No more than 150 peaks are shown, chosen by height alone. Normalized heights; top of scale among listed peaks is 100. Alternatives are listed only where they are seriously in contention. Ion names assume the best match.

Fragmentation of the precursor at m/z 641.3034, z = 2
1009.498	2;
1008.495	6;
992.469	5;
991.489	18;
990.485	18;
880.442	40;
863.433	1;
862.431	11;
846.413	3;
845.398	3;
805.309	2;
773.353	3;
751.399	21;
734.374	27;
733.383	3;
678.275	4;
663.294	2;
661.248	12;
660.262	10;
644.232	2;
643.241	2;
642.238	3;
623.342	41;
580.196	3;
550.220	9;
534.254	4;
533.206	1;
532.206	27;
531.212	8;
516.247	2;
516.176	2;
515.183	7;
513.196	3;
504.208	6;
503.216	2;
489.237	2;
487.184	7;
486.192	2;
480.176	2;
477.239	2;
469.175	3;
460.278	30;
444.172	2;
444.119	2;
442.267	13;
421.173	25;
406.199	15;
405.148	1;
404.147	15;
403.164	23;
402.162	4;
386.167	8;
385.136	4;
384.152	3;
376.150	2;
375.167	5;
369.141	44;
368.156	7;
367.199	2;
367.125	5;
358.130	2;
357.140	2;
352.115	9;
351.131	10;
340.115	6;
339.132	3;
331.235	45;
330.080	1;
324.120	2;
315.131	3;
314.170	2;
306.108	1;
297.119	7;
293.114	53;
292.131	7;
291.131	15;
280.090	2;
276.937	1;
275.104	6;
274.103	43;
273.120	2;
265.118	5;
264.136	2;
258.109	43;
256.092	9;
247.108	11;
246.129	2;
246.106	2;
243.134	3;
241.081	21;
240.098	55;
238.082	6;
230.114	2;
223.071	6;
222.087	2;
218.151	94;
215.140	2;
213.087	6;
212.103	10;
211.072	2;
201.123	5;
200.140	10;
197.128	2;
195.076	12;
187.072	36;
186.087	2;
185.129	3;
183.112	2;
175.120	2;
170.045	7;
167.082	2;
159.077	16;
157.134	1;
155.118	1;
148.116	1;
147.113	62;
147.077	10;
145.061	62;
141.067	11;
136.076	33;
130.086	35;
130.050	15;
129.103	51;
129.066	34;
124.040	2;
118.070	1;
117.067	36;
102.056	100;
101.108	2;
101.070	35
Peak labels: 147.113: y1 | 218.151: y2 | 331.235: y3 | 460.278: y4 | 623.342: y5 | 751.399: y6 | 880.442: y7 | 1008.495: y8 | 145.061: b2 | 274.103: b3 | 402.162: b4 | 129.103: y1-H2O | 130.086: y1-NH3 | 200.140: y2-H2O | 201.123: y2-NH3 | 442.267: y4-H2O | 733.383: y6-H2O | 734.374: y6-NH3 | 367.199: y6-H2O++ | 862.431: y7-H2O | 990.485: y8-H2O | 256.092: b3-H2O | 384.152: b4-H2O | 385.136: b4-NH3 | 513.196: b5-H2O | 117.067: a2 | 246.106: a3 | 157.134: internal IA-CO | 159.077: internal GE-CO | 185.129: internal IA | 187.072: internal GE | 215.140: internal EI-CO | 230.114: internal EQ-CO | 240.098: internal EQ-H2O | 243.134: internal EI | 258.109: internal EQ | 264.136: internal QY-CO | 265.118: internal YE-CO | 275.104: internal YE-H2O | 292.131: internal QY | 293.114: internal YE | 297.119: internal GEQ-H2O | 314.170: internal EIA | 315.131: internal GEQ | 368.156: internal QEQ-H2O | 386.167: internal QEQ | 403.164: internal EQY-H2O | 406.199: internal YEI | 421.173: internal EQY | 444.172: internal GEQE | 477.239: internal YEIA | 534.254: internal QYEI | 101.070: imm. Q | 101.108: imm. K | 102.056: imm. E | 136.076: imm. Y | 118.070: a2 isotope | 148.116: y1 isotope | 863.433: y7-H2O isotope | 991.489: y8-H2O isotope | 1009.498: y8 isotope
Best candidate: SGEQEQYEIAK, probability 0.99
Explained intensity: 74%
Backbone bonds with an ion: 9 of 10
Observed mass: 1280.592 Da

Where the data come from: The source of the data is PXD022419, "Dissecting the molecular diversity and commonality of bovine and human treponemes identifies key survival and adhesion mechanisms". Sample conditions: material: cell pellet. The peptides result from digestion with trypsin. For these measurements the instrument was Q Exactive.